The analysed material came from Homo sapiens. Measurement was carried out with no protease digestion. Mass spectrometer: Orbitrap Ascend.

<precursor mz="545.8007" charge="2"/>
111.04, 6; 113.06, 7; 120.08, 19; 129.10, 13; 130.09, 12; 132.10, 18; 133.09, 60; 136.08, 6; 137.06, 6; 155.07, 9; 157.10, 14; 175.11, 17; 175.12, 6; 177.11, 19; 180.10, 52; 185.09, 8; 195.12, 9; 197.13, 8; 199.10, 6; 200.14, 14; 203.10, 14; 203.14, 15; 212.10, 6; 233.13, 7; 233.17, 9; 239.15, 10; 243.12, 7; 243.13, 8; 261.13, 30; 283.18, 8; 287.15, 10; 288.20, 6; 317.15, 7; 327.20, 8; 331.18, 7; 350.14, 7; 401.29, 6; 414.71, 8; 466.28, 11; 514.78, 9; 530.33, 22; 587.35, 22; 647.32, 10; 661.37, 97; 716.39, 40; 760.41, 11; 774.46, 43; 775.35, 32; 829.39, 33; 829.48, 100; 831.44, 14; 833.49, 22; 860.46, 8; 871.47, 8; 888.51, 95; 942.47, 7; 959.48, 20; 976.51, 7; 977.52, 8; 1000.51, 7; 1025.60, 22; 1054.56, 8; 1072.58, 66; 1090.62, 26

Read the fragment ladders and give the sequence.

A neutral mass of 1089.587 Da follows from the precursor at m/z 545.8007 with charge 2+.

y series (read from the C-terminus; start 19.018, water plus a proton):
y1 175.12: +156.10 = R
y2 288.20: +113.08 = L/I
y3 401.29: +113.09 = L/I
y4 530.33: +129.04 = E
y5 661.37: +131.04 = M
y6 774.46: +113.09 = L/I
Beyond the last y ion, up to the whole peptide (MH+): 316.13 = residues left unassigned

b series, reading in from the N-terminus, initial value a proton (1.007):
b2 203.10: +202.09 = a mass that would fit A + M, or C + V, or T + T
b3 317.15: +114.05 = N

The steps fix <202.09>NLMELLR, where a mass stands for residues that they leave open. L is written for L/I.

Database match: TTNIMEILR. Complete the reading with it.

- TT: calculated 202.095, observed 202.09
Whole peptide: calculated 1089.585 Da, measured 1089.587.

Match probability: 0.99
Annotation:
  175.11 a(2)
  175.12 y(1)
  185.09 b(2)-H2O
  203.10 b(2)
  288.20 y(2)
  317.15 b(3)
  401.29 y(3)
  530.33 y(4)
  661.37 y(5)
  774.46 y(6)
  871.47 y(7)-NH3